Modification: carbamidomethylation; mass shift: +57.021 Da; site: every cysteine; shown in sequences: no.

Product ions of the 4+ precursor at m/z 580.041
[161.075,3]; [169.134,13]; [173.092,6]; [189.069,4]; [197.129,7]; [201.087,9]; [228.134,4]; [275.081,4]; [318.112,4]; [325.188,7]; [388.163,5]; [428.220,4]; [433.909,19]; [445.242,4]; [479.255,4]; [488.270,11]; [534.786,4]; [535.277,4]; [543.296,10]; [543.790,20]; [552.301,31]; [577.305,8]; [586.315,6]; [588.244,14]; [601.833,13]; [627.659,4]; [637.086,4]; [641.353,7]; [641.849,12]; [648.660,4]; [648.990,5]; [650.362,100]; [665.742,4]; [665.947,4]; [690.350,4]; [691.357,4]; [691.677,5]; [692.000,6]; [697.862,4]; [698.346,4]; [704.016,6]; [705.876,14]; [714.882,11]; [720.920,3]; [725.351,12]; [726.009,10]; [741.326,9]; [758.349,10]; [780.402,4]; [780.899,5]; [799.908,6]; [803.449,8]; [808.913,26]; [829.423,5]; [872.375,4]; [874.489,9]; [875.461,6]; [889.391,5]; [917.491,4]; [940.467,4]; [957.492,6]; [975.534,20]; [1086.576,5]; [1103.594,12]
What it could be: {"AELNCLGMEPVQTANSRNGKK": "very strong"}
Modifications: only the fixed ones | Backbone bonds with an ion: 11 of 20 | From protein: Chromodomain-helicase-DNA-binding protein 8 (CHD8, Q9HCK8) | Protein positions: 2374-2394 | Protein's organism: Homo sapiens | Observed mass: 2316.135 Da
Peaks accounted for:
internal-GM-CO: 161.075
internal-PV-CO: 169.134
a2: 173.092
internal-GM: 189.069
internal-PV: 197.129
b2: 201.087
internal-LN: 228.134
internal-NC: 275.081
internal-GME: 318.112
internal-PVQ: 325.188
internal-LNC: 388.163
y12(3+): 433.909
y9(2+): 488.270
y10-H2O(2+): 543.296
y10-NH3(2+): 543.790
y10(2+): 552.301
y16(3+): 577.305
b5: 588.244
y11(2+): 601.833
y12-H2O(2+): 641.353
y12-NH3(2+): 641.849
y12(2+): 650.362
y13-H2O(2+): 705.876
y13(2+): 714.882
b7-NH3: 741.326
b7: 758.349
y14(2+): 780.402
y14(2+) iso1: 780.899
y15-H2O(2+): 799.908
y7: 803.449
y15(2+): 808.913
y8: 874.489
b8: 889.391
y9: 975.534
y10: 1103.594

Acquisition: Sample organism: Homo sapiens. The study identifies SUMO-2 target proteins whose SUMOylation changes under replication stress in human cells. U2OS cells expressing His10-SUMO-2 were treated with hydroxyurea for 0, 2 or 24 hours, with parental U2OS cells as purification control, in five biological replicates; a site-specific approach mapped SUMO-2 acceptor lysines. Cleaved with trypsin. The data were collected using HCD fragmentation.